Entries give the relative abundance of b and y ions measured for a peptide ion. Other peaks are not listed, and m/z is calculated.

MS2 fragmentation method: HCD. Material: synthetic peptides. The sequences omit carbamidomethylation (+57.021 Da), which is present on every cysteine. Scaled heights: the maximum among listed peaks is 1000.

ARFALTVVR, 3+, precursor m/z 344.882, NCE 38
(175.119,1000) y1+
(446.251,900) b4+
(274.187,810) y2+
(474.303,720) y4+
(228.146,670) b2+
(373.256,660) y3+
(375.214,600) b3+
(559.335,200) b5+
(587.388,30) y5+
(660.383,30) b6+

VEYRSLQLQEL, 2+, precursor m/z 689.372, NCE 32
(876.457,1000) b7+
(989.541,680) b8+
(1117.600,510) b9+
(748.399,220) b6+
(438.732,200) b7++
(132.102,180) y1+
(229.118,180) b2+
(389.203,110) y3+
(548.283,110) b4+
(1149.626,90) y9+
(1246.643,80) b10+

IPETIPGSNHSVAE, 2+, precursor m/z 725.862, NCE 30
(897.406,1000) y9+
(441.234,340) b4+
(669.320,270) y13++
(567.283,180) b11++
(554.318,150) b5+
(211.144,100) b2+
(652.336,100) b13++
(1111.538,80) y11+
(340.187,70) b3+
(616.817,70) b12++
(1010.490,70) y10+
(148.060,60) y1+
(1240.580,60) y12+
(523.767,50) b10++
(542.257,50) y5+
(219.098,40) y2+
(449.207,30) y9++
(800.353,30) y8+
(909.468,30) b9+
(1046.526,20) b10+

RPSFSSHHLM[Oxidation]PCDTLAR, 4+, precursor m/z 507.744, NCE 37
(468.725,1000) b8++
(799.385,760) b7+
(575.315,610) y5+
(460.288,590) y4+
(598.785,560) b10++
(525.267,540) b9++
(175.119,330) y1+
(359.240,300) y3+
(246.156,270) y2+
(735.345,220) y6+
(832.398,210) y7+
(399.526,110) b10+++
(341.193,100) b3+
(416.703,100) y7++
(662.326,90) b6+
(400.196,70) b7++
(488.262,70) b4+
(254.161,50) b2+
(936.443,50) b8+
(350.514,40) b9+++
(615.292,20) y10++
(784.840,20) b13++
(1049.528,20) b9+
(312.819,10) b8+++
(647.311,10) b11++

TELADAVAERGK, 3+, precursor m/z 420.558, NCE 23
(515.288,1000) y10++
(231.098,280) b2+
(458.746,270) y9++
(579.809,160) y11++
(560.315,130) y5+
(423.227,80) y8++
(365.714,50) y7++
(489.278,30) y4+
(659.383,30) y6+
(845.448,30) y8+
(280.661,20) y5++
(330.195,20) y6++
(344.182,20) b3+
(415.219,20) b4+
(601.283,20) b6+
(730.421,20) y7+

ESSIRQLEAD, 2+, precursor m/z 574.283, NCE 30
(205.082,1000) y2+
(943.484,910) b8+
(134.045,650) y1+
(814.442,400) b7+
(931.484,320) y8+
(731.368,230) y6+
(701.358,150) b6+
(472.246,110) b8++
(217.082,100) b2+
(1014.521,100) b9+
(334.124,80) y3+
(573.299,80) b5+
(844.452,80) y7+
(407.725,60) b7++
(1018.516,60) y9+
(304.114,50) b3+
(351.182,30) b6++
(507.764,20) b9++
(575.267,20) y5+

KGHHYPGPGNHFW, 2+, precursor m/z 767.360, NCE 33
(911.416,1000) y8+
(623.305,920) b5+
(591.781,750) b11++
(323.183,470) b3+
(460.242,470) b4+
(665.315,430) b12++
(1045.496,360) b10+
(352.166,290) y2+
(489.224,250) y3+
(814.363,240) y7+
(205.097,220) y1+
(757.342,220) y6+
(1074.479,180) y9+
(674.802,140) y11++
(777.379,100) b7+
(603.267,80) y4+
(1182.555,80) b11+
(931.453,70) b9+
(1211.538,70) y10+
(186.124,50) b2+
(703.313,50) y12++
(720.358,40) b6+

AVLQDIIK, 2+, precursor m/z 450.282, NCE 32
(729.451,1000) y6+
(171.113,820) b2+
(616.366,370) y5+
(488.308,330) y4+
(260.197,300) y2+
(147.113,260) y1+
(373.281,190) y3+
(365.229,110) y6++
(284.197,40) b3+
(828.519,40) y7+
(527.282,10) b5+

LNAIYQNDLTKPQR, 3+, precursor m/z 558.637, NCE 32
(631.828,1000) y10++
(228.134,470) b2+
(400.230,440) y3+
(299.171,390) b3+
(723.889,330) y12++
(688.370,290) y11++
(971.527,280) y8+
(629.373,190) y5+
(550.296,170) y9++
(175.119,140) y1+
(742.457,140) y6+
(780.910,140) y13++
(528.325,130) y4+
(486.267,120) y8++
(857.484,100) y7+
(1099.585,100) y9+
(1262.649,90) y10+
(303.178,40) y2+
(371.732,10) y6++
(703.377,10) b6+